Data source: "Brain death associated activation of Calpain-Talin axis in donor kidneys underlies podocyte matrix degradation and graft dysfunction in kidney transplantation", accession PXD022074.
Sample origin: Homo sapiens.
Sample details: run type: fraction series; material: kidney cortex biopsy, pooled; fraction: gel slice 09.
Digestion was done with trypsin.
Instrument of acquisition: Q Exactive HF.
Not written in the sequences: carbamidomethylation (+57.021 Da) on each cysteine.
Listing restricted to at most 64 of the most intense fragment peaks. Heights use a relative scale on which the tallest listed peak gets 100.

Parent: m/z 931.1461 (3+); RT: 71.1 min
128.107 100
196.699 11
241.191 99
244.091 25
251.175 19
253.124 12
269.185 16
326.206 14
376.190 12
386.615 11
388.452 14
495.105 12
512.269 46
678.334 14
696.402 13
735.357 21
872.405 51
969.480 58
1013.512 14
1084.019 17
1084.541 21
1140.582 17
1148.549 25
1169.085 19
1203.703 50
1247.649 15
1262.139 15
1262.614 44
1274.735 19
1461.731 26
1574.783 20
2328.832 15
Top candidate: (ac)-ILGEGIAASPEHIDVVYLHGYGWPR - good
Chemical formula: C130H191N33O36
Calculated mass: 2790.4129 Da
Precursor error: +1.3 ppm
Matched intensity: 73%
Bond coverage: 14 of 24
Protein match: Peroxisomal bifunctional enzyme (EHHADH, Q08426)
Protein's organism: Homo sapiens
Neutral mass: 2790.416 Da
Residues the ladder does not order: I1-L2, A8-S9, P10-H12, D14-V15, Y17-L18, Y21-R25
Ions assigned:
a1 128.107
a2 241.191
int(GEG) 244.091
b2-H2O 251.175
b2 269.185
b3 326.206
b5 512.269
y5 678.334
b7 696.402
y6 735.357
y7 872.405
y16++ 969.480
y19++ 1084.019
y20++ 1140.582
y9 1148.549
y21++ 1169.085
y10 1247.649
y23++ 1262.139
y12 1461.731
y13 1574.783